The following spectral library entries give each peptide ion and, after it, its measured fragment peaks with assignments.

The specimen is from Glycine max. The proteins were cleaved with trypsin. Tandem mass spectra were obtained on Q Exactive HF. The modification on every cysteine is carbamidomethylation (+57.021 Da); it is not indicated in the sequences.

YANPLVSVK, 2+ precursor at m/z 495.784
#1 [69.071 2.8]
#2 [70.066 19.5] "imm P"
#3 [72.082 33.9] "imm V"
#4 [74.061 2.5]
#5 [84.045 6.1]
#6 [84.081 10.4] "imm K-NH3"
#7 [86.060 2.0]
#8 [86.097 100.0] "imm L/I"
#9 [87.056 6.4] "imm N"
#10 [101.071 5.1]
#11 [102.056 2.4]
#12 [104.054 2.3]
#13 [110.072 3.4]
#14 [120.081 9.0]
#15 [129.066 4.1]
#16 [129.102 14.4] "y1-H2O+"
#17 [130.086 5.8] "y1-NH3+"
#18 [136.076 47.0] "imm Y"
#19 [143.118 3.3]
#20 [147.113 12.0] "y1+"
#21 [157.134 19.3]
#22 [169.133 5.8]
#23 [173.128 7.4]
#24 [175.119 3.6]
#25 [185.128 3.5]
#26 [187.144 3.6]
#27 [196.145 2.6]
#28 [197.128 7.8]
#29 [198.087 4.2]
#30 [199.180 15.5]
#31 [201.123 3.7]
#32 [207.113 19.5] "a2+"
#33 [211.144 3.6] "int(PL)"
#34 [214.155 6.4]
#35 [215.138 7.6]
#36 [216.098 2.5]
#37 [221.129 3.8]
#38 [235.108 10.4] "b2+"
#39 [242.186 1.9]
#40 [243.134 2.7]
#41 [244.166 2.1]
#42 [246.181 2.6] "y2+"
#43 [258.144 5.3]
#44 [260.197 4.5]
#45 [276.155 3.1]
#46 [287.170 1.9]
#47 [310.213 3.0] "int(PLV)"
#48 [315.167 2.1]
#49 [325.186 3.3] "int(NPL)"
#50 [333.214 5.4] "y3+"
#51 [379.234 2.2]
#52 [397.243 2.7] "int(PLVS)"
#53 [419.121 4.5]
#54 [432.279 3.7] "y4+"
#55 [519.276 2.0]
#56 [538.296 2.3]
#57 [553.332 2.0]
#58 [632.360 3.8]
#59 [642.418 7.2] "y6+"
#60 [756.462 3.5] "y7+"
#61 [763.362 4.4]
#62 [805.423 3.1]
#63 [828.483 5.2]
#64 [876.455 2.2]
Chance of being right: 0.99